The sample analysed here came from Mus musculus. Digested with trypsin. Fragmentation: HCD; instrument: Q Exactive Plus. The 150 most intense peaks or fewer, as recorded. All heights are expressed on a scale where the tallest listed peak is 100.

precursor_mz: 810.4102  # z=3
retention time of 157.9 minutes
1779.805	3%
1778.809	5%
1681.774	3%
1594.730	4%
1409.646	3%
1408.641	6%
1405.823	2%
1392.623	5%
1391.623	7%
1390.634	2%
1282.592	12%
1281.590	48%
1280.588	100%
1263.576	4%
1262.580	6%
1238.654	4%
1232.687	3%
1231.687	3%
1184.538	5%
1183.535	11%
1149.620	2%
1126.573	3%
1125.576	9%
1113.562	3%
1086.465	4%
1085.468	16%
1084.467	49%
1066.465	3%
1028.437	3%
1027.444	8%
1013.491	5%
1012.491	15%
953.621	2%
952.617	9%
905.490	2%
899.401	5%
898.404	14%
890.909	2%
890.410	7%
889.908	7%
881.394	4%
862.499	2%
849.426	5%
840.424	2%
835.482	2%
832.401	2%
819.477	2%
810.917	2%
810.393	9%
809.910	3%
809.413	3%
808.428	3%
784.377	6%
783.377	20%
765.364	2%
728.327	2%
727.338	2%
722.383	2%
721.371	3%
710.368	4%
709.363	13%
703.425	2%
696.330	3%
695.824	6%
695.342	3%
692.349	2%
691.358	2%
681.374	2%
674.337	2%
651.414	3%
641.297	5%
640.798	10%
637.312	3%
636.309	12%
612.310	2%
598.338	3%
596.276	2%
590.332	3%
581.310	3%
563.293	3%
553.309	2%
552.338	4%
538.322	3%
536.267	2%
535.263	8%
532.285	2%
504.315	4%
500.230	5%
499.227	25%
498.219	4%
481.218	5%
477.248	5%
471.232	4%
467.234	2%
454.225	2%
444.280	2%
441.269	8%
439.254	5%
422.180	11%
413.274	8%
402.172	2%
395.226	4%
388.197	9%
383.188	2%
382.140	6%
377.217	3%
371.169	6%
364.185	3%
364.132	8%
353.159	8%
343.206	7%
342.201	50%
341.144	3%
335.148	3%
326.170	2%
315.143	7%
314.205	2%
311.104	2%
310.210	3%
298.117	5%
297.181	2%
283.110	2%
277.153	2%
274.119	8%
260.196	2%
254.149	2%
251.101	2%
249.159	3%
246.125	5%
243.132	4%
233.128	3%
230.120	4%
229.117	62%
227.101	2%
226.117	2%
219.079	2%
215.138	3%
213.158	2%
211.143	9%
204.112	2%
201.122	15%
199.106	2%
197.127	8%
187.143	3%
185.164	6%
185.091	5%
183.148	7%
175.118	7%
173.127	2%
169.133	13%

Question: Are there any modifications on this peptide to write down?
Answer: Yes, this peptide has deamidation on N15 and carbamidomethylation on C20.

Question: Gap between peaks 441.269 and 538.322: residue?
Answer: Measured gap 97.053 versus residue mass 97.053: a match to proline (P).

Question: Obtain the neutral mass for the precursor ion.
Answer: 2428.209 Da, the result of (m/z minus 1.00728) times 3.

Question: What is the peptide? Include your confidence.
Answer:
1. VELVPLPSWQPVGEN(deam)FTLSC(cam)R 0.99

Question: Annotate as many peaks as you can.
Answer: y11 (1280.588) | b2 (229.117) | b3 (342.201) | y9 (1084.467) | y11 13C (1281.590) | int. PSWQ (499.227) | y6 (783.377) | y9 13C (1085.468) | a2 (201.122) | y7 (898.404) | int. PLPSWQ (709.363) | int. VP-CO (169.133) | y5 (636.309) | y11 13C2 (1282.592) | y10 (1183.535) | y3 (422.180) | y11^2 (640.798) | int. PL (211.143) | int. PSW-H2O (353.159) | int. SW (274.119) | b4 (441.269) | y4 (535.263) | y8 (1027.444) | int. VP (197.127) | a4 (413.274) | int. WQ (315.143) | y12-NH3 (1391.623) | int. PL-CO (183.148) | b3 13C (343.206) | y15^2 13C (890.410) | y15^2 (889.908) | y1 (175.118) | y12 (1408.641) | int. LV-CO (185.164) | y12-H2O^2 (695.824) | y11-H2O (1262.580) | y6 13C (784.377) | int. PSW (371.169) | int. PS (185.091) | int. SW-CO (246.125) | y15 (1778.809) | y10 13C (1184.538) | int. PSWQ 13C (500.230) | int. ELVP (439.254) | y11^2 13C (641.297) | y12-NH3 13C (1392.623) | y7 13C (899.401) | b2 13C (230.120) | int. PLPSWQ 13C (710.368) | y9 13C2 (1086.465) | int. PLPS (395.226) | y11-H2O 13C (1263.576) | y13 (1594.730) | int. EL (243.132) | int. PVGEN(deam) (498.219) | y2 (335.148) | y12-H2O^2 13C (696.330) | int. TL (215.138) | y15 13C (1779.805) | int. LVP (310.210) | int. TL-CO (187.143) | y9-H2O (1066.465) | y12 13C (1409.646) | y5 13C (637.312) | b5 (538.322) | y4 13C (536.267) | y15^2 13C2 (890.909) | b10 (1149.620) | y6-H2O^2 (383.188) | int. PSWQP (596.276) | int. LV (213.158) | y12-H2O (1390.634) | int. QP (226.117) | b8 (835.482) | int. PVG (254.149) | a3 (314.205) | y6-H2O (765.364)

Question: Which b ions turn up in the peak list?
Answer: b2, b3, b4, b5, b8 and b10.